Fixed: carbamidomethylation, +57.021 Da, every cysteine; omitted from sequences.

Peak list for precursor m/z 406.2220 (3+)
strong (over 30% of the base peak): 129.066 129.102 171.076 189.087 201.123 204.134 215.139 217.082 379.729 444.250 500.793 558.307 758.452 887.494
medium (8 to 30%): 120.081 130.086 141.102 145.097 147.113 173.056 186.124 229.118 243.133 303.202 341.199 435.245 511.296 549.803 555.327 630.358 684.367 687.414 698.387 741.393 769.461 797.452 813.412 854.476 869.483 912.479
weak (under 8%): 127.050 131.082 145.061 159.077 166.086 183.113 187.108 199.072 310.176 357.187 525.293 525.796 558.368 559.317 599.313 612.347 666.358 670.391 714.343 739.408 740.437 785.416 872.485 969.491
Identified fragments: y1+ (147.113); y2+ (204.134); y3+ (303.202); y5+ (558.368); y6+ (687.414); y7+ (758.452); y7++ (379.729); y8+ (887.494); y8++ (444.250); y9++ (500.793); y10++ (558.307); b2+ (217.082); y1-H2O+ (129.102); y1-NH3+ (130.086); y2-H2O+ (186.124); y2-NH3+ (187.108); y6-NH3+ (670.391); y7-H2O+ (740.437); y8-H2O+ (869.483); y8-H2O++ (435.245); b2-H2O+ (199.072); a2+ (189.087); internal DL-CO (201.123); internal LE-CO (215.139); internal DL (229.118); internal LE (243.133); internal AER (357.187)
Top hit: TDLEAERVVGK (confident, 99%)
Modified residues: none | Theoretical neutral mass: 1215.6459 Da | Share of listed intensity explained: 69% | Bond coverage: 9 of 10 | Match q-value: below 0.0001 | Taxon: Trichoplusia ni | Residues the ladder does not order: R7-V8

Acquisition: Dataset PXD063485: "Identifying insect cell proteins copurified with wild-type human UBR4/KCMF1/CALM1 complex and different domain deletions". organism=Trichoplusia ni. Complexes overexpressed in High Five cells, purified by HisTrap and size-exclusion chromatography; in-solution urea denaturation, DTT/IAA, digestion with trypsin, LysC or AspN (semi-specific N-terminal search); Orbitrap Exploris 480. Conditions of this sample: strain: High Five cells; material: purified recombinant human UBR4/KCMF1/CALM1 complex with copurified insect proteins; extract: HisTrap affinity and size-exclusion purification. Digestion of the proteins employed trypsin. These are HCD spectra acquired on Orbitrap Exploris 480.